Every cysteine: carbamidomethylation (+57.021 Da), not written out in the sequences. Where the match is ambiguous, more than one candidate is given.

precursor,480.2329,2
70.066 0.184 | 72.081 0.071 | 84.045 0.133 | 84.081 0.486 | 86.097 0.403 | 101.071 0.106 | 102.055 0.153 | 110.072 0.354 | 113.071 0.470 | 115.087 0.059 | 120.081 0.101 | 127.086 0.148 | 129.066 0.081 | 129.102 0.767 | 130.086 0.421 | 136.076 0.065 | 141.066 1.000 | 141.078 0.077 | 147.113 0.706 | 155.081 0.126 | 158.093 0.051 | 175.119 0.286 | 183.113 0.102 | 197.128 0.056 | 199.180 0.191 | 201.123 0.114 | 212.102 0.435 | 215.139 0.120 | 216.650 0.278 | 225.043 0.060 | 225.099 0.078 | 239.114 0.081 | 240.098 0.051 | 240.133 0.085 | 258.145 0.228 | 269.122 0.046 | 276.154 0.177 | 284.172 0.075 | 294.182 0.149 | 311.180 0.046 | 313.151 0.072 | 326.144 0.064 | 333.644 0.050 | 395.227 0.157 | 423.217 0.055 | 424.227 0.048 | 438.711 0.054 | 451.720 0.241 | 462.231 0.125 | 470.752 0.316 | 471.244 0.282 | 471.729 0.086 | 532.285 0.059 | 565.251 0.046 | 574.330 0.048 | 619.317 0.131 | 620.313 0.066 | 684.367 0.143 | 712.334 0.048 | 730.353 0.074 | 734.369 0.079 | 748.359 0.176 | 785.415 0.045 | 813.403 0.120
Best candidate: (+26)-GGAESHTFK - 85%
Modified residues: an acetaldehyde adduct on the N-terminus
Calculated monoisotopic mass: 958.4508 Da
Backbone bonds with an ion: 8 of 8
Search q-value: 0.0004
Species: Mus musculus
Observed mass: 958.451 Da
Order not fixed by the main ion series: none
Peak annotations:
84.045 → b_1
84.081 → imm(K-NH3)
101.071 → GA-CO internal
102.055 → imm(E)
110.072 → imm(H)
113.071 → a_2
120.081 → imm(F)
129.066 → GA internal
129.102 → y_1-H2O
130.086 → y_1-NH3
141.066 → b_2
147.113 → y_1
212.102 → b_3
225.099 → SH internal
239.114 → HT internal
294.182 → y_2
326.144 → SHT internal
333.644 → b_7++
395.227 → y_3
438.711 → y_8++
532.285 → y_4
619.317 → y_5
730.353 → y_6-H2O
748.359 → y_6

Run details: Origin (species): Mus musculus. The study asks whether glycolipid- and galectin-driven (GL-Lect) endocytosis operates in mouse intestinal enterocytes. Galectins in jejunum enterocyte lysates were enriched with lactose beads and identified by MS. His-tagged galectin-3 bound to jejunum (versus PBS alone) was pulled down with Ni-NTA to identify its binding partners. Sample conditions: strain: C57BL/6; material: jejunum enterocytes. Digestion of the proteins employed trypsin. Fragmentation | HCD.